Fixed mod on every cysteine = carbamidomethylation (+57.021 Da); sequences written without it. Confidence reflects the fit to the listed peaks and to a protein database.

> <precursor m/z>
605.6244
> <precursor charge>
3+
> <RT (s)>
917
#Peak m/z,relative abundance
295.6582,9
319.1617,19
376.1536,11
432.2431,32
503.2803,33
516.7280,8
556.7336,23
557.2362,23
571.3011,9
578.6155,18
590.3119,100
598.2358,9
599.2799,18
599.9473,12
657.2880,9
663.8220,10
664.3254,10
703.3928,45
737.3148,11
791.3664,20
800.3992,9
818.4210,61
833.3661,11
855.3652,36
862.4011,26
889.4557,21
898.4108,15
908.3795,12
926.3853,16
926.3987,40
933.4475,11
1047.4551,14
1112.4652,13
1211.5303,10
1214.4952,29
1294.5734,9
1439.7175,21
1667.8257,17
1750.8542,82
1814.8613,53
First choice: M(+15.99)DIIHDNAADLSALN(+0.98)GK
How sure: very likely, 95%
Alternatives: nothing close
PTMs: oxidation on M1 and deamidation on N15
Chemical formula: C75H123N21O29S
Monoisotopic mass: 1813.8516 Da
Precursor mass error: -0.1 ppm
Matched intensity: 73%
Bonds covered: 11 of 16
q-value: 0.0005
Protein match: Ketol-acid reductoisomerase (NADP(+)) (ilvC, B2URB8)
Measured neutral mass: 1813.851 Da
What each peak is: 590.3119 -> y6 | 818.4210 -> y8 | 1814.8613 -> precursor | 703.3928 -> y7 | 926.3987 -> b8 | 855.3652 -> b7 | 503.2803 -> y5 | 432.2431 -> y4 | 862.4011 -> b8-CH4SO | 557.2362 -> b10++ 13C | 556.7336 -> b10++ | 889.4557 -> y9 | 1439.7175 -> y14 | 791.3664 -> b7-CH4SO | 319.1617 -> y3 | 1667.8257 -> y16 | 898.4108 -> a8 | 1112.4652 -> b10 | 599.9473 -> precursor-NH3+++ | 908.3795 -> b8-H2O | 376.1536 -> b3 | 664.3254 -> y13++ 13C | 663.8220 -> y13++ | 800.3992 -> y8-H2O | 1294.5734 -> b12-H2O | 295.6582 -> y6++

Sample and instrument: The sample comes from Akkermansia muciniphila ATCC BAA-835. Sample details: strain: ATCC BAA-835; treatment: monoculture; medium: BHI base medium; material: cell pellet; time: 24 h. Peptides were generated by digestion with trypsin. MS instrument: timsTOF Pro.